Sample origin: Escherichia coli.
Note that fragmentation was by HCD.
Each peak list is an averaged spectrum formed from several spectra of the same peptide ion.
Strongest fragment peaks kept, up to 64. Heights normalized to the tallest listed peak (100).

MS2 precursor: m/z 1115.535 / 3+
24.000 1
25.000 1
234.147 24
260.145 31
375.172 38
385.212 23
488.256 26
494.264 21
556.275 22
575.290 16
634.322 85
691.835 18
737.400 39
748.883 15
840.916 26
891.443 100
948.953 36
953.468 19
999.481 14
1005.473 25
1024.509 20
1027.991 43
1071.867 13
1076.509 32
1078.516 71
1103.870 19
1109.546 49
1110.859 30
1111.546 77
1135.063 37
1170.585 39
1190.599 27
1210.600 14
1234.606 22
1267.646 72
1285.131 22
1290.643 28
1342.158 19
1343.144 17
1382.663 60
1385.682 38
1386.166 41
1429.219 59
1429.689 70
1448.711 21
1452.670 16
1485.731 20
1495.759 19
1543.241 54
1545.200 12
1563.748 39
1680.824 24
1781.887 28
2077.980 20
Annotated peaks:
mz,ion
234.147,y2
494.264,y4
737.400,y6
953.468,y8
1024.509,y9
1111.546,y10
556.275,y10^2+
1210.600,y11
1267.646,y12
634.322,y12^2+
1382.663,y13
691.835,y13^2+
1495.759,y14
1680.824,y17
840.916,y17^2+
1781.887,y18
891.443,y18^2+
948.953,y19^2+
999.481,y20^2+
1027.991,y21^2+
1078.516,y22^2+
1135.063,y23^2+
1170.585,y24^2+
1234.606,y25^2+
1285.131,y26^2+
1342.158,y27^2+
1385.682,y28^2+
1485.731,y30^2+
1543.241,y31^2+
1071.867,y32^3+
260.145,b2
375.172,b3
488.256,b4
575.290,b5
1005.473,b9
1076.509,b10
1290.643,b12
1448.711,b14
1563.748,b15
2077.980,b21
1109.546,p-H2O^3+
385.212,int(IDGV)
1386.166,y28^2+ isotope
Top candidate: MKDLSSNTQALTGTN[Deamidated]TGGAIDGVSATDRSPYSK
How sure: 99%
Modified residues: deamidation on N15
Chemical formula: C137H226N40O55S
Share of listed intensity explained: 85%
Bond coverage: 26 of 32
Order not fixed by the main ion series: G17-A19, T26-D27, R28-S29, P30-Y31, S32-K33